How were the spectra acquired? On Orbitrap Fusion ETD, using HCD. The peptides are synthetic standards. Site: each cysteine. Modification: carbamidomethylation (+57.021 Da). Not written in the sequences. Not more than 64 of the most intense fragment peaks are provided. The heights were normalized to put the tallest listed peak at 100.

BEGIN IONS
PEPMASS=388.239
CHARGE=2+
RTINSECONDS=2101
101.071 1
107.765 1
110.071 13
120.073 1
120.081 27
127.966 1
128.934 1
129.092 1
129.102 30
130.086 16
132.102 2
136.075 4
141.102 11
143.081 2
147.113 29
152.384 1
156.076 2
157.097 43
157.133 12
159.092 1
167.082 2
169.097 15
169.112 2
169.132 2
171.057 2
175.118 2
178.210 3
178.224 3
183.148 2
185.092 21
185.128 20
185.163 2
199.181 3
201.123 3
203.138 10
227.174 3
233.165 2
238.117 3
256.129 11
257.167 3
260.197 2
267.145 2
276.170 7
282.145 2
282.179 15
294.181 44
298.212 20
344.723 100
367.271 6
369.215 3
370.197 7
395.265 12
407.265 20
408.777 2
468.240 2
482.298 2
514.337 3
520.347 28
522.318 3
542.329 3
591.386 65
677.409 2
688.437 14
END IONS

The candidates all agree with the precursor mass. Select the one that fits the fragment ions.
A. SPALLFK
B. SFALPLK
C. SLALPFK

Pick A, SPALLFK. Looking at matched b and y ions, we get 11 for A, 4 for B and 6 for C.

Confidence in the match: 0.99
What each peak is: 120.08 [imm(F)], 129.10 [y(1)-H2O], 130.09 [y(1)-NH3], 141.10 [int. PA-CO], 147.11 [y(1)], 157.10 [a(2)], 157.13 [int. AL-CO], 167.08 [b(2)-H2O], 169.10 [int. PA], 185.09 [b(2)], 185.13 [int. AL], 199.18 [int. LL-CO], 227.17 [int. LL], 238.12 [b(3)-H2O], 256.13 [b(3)], 276.17 [y(2)-H2O], 282.18 [int. PAL], 294.18 [y(2)], 298.21 [int. ALL], 344.72 [y(6) 2+], 369.22 [b(4)], 395.27 [int. PALL], 407.27 [y(3)], 482.30 [b(5)], 520.35 [y(4)], 542.33 [int. PALLF], 591.39 [y(5)], 688.44 [y(6)]